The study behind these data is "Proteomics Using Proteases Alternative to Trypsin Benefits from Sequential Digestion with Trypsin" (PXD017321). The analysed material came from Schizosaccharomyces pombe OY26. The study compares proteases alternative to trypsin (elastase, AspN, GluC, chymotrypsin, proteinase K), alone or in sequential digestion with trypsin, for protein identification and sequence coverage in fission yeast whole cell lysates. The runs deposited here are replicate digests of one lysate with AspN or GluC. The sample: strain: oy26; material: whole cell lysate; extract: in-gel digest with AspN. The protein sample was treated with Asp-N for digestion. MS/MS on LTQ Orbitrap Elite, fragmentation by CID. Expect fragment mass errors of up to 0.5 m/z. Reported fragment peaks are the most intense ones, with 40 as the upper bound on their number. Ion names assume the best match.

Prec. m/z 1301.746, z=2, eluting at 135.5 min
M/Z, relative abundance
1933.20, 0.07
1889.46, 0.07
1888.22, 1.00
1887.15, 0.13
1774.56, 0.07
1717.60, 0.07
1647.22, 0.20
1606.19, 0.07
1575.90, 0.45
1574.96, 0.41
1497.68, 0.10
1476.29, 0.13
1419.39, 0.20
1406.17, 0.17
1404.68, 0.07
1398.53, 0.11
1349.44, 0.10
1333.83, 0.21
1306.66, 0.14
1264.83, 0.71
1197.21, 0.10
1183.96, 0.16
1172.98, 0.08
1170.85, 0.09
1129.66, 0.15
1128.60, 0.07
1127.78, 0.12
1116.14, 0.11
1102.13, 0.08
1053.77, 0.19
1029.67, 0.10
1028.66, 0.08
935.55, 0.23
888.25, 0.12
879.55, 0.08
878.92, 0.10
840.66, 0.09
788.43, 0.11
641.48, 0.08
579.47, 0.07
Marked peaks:
1028.66: y11
1127.78: y12
1128.60: y12 13C
1404.68: b15
1574.96: b17
1575.90: b17 13C
1887.15: b21
1933.20: y21-H2O
Rank 1: DVPGVALGGALKNIVAVAAGIIDGLELG - 60%
Observed mass: 2601.477 Da